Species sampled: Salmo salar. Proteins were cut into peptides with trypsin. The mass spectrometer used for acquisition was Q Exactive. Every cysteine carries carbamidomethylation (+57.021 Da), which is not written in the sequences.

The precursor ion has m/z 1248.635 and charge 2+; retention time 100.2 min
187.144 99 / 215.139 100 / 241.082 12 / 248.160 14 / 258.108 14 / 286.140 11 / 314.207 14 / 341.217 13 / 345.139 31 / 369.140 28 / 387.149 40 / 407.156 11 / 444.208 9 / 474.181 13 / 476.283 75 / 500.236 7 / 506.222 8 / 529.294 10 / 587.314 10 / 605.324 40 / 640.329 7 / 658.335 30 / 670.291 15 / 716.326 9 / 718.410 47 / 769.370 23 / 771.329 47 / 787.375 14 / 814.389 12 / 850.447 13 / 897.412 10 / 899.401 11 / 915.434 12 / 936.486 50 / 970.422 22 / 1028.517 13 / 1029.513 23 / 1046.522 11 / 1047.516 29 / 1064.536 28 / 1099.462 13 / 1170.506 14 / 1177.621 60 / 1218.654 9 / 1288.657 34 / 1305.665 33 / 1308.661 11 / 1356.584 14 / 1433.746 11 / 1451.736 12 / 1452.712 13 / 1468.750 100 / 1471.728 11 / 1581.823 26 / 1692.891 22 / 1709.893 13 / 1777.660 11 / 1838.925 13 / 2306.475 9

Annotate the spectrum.
y(4) = 476.283, y(5) = 605.324, y(6) = 718.410, y(8) = 936.486, y(9) = 1064.536, y(10) = 1177.621, y(11) = 1305.665, y(12) = 1468.750, y(13) = 1581.823, y(14) = 1709.893, y(15) = 1838.925, b(2) = 215.139, b(3) = 314.207, b(5) = 529.294, b(6) = 658.335, b(7) = 787.375, b(8) = 915.434, b(9) = 1028.517, y(5)-H2O = 587.314, y(9)-H2O = 1046.522, y(9)-NH3 = 1047.516, y(11)-NH3 = 1288.657, y(12)-NH3 = 1451.736, y(14)-NH3 = 1692.891, b(6)-H2O = 640.329, b(7)-H2O = 769.370, a(2) = 187.144, int QE = 258.108, int SQE = 345.139, int QEE-H2O = 369.140, int QEE = 387.149, int VSQE = 444.208, int SQEE = 474.181, int EEQI = 500.236

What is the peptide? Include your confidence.
TIVSQEEQIYQLQSMLESNKK
Confidence: 0.99
Next best: none
Probably mixed in: GYGEVLTTCCGEAEAQTCFDTK, charge 2, m/z 1249.02; its peaks: y(2) = 248.160, b(4) = 407.156, b(5) = 506.222, y(6) = 771.329, y(8) = 970.422, y(9) = 1099.462, y(10) = 1170.506